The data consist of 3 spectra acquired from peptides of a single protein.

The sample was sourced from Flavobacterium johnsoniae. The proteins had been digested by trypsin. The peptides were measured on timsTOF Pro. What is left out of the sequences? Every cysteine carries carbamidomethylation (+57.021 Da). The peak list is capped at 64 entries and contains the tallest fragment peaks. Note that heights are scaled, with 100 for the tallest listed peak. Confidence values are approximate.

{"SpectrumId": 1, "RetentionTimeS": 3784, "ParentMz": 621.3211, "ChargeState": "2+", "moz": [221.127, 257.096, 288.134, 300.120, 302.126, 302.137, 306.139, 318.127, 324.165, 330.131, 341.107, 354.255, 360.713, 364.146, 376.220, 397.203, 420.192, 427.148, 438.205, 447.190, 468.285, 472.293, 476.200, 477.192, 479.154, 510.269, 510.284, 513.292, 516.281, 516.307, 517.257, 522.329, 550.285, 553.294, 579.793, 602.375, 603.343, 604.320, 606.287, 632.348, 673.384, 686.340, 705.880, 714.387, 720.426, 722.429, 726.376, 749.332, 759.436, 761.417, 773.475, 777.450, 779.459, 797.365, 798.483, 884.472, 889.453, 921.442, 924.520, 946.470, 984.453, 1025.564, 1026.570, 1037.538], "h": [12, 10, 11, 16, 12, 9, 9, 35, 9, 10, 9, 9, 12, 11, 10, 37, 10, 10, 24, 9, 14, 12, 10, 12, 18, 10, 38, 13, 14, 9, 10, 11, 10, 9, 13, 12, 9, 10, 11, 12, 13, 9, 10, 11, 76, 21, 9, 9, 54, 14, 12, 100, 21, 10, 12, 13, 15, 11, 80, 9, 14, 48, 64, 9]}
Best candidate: TDTFGPIIYSK
Assignment confidence: 99%
Peaks accounted for: 300.120 b3-H2O; 318.127 b3; 360.713 y6++; 364.146 internal DTF; 397.203 y3; 447.190 b4-H2O; 510.284 y4; 513.292 y9++; 720.426 y6; 759.436 y7-H2O; 777.450 y7; 924.520 y8; 1025.564 y9

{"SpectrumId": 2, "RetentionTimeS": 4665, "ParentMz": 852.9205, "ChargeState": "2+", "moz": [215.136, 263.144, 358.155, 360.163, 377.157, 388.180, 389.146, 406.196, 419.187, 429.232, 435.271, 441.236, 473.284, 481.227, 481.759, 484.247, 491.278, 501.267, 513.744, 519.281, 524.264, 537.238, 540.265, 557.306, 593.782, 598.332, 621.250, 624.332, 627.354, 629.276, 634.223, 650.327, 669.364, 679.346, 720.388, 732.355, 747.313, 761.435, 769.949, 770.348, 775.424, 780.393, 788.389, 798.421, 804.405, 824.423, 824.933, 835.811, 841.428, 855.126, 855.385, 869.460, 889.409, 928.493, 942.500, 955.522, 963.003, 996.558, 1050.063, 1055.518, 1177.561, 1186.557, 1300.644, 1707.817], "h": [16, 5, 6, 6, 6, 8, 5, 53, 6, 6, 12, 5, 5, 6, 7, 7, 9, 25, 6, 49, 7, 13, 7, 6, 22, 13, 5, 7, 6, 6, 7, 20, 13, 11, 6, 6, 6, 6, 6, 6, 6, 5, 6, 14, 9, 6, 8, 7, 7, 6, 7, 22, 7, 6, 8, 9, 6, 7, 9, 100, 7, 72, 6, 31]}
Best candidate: EIYLMN[+0.9840]AAEAYFLR
Assignment confidence: 95%
Peaks accounted for: 215.136 a2; 388.180 b3-H2O; 389.146 internal MN[+0.9840]AA; 406.196 b3; 435.271 y3; 501.267 b4-H2O; 519.281 b4; 593.782 y10++; 598.332 y4; 650.327 b5; 669.364 y5; 780.393 y6-H2O; 788.389 y13++; 798.421 y6; 869.460 y7; 889.409 b8-H2O; 1055.518 y9; 1186.557 y10

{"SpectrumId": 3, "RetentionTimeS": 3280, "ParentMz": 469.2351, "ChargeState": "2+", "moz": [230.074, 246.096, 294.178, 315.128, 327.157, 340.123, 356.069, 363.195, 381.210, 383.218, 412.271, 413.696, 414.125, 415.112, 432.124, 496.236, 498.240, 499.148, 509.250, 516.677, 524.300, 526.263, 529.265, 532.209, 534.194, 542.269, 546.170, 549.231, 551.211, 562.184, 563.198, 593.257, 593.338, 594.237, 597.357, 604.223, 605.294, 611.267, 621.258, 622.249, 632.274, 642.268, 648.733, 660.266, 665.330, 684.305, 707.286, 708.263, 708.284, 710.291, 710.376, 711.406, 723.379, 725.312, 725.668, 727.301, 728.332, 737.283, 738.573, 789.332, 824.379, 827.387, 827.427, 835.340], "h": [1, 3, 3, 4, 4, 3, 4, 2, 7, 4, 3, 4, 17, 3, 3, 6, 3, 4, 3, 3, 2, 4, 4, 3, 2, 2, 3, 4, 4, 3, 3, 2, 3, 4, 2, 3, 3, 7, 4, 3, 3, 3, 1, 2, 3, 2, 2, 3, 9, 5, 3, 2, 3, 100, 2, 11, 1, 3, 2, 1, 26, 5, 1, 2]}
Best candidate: LVNDDSFK
Assignment confidence: 99%
Peaks accounted for: 230.074 internal ND; 294.178 y2; 381.210 y3; 496.236 y4; 593.257 y5-H2O; 594.237 y5-NH3; 611.267 y5; 707.286 y6-H2O; 708.284 y6-NH3; 725.312 y6; 824.379 y7

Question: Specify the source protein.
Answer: Susd and RagB outer membrane lipoprotein (SAMN05444388_10227, A0A1M5IBB6).

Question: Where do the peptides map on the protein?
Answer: TDTFGPIIYSK (149-159), LVNDDSFK (256-263), EIYLMNAAEAYFLR (344-357).

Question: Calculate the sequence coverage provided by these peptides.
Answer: Of the 526 residues in the protein, the peptides cover 33, or 6%.